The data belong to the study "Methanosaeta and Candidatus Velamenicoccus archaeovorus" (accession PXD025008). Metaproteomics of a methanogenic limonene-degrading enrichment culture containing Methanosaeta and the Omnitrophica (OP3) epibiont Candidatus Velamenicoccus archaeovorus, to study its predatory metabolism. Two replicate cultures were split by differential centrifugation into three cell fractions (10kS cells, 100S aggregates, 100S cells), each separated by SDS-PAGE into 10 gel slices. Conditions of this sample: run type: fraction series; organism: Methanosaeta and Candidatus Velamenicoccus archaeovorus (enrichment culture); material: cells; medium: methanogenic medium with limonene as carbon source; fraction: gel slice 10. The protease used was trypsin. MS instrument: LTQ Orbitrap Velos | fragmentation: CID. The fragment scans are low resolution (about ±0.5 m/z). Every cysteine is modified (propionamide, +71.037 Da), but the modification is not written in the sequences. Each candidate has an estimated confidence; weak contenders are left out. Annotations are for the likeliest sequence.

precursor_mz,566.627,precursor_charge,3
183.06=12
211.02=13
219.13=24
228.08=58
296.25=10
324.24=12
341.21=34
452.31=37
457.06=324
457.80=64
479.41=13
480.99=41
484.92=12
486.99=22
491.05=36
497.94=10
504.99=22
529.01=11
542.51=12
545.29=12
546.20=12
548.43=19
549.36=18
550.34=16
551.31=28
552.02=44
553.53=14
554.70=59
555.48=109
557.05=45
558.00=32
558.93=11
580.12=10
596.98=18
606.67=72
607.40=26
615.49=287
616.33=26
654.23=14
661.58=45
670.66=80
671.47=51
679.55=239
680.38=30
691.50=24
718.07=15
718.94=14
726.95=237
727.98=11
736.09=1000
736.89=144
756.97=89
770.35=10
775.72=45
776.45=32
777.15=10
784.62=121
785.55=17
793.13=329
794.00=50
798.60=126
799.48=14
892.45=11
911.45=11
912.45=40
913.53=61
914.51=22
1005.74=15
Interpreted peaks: 607.40 = y5 | 486.99 = y8^2 +MAY | 551.31 = y9^2 +E | 615.49 = y10^2 +Q | 679.55 = y11^2 +Q | 736.09 = y12^2 +L | 793.13 = y13^2 +N | 228.08 = b2 +LN | 341.21 = b3 +L | 776.45 = b13^2 | 726.95 = y12-18^2 | 452.31 = b4-17
Call: LNLQQEMAYQFGKK, 99%
Modifications: none
Formula: C76H120N20O22S
Explained intensity: 51%
Cleavages seen: 8 of 13
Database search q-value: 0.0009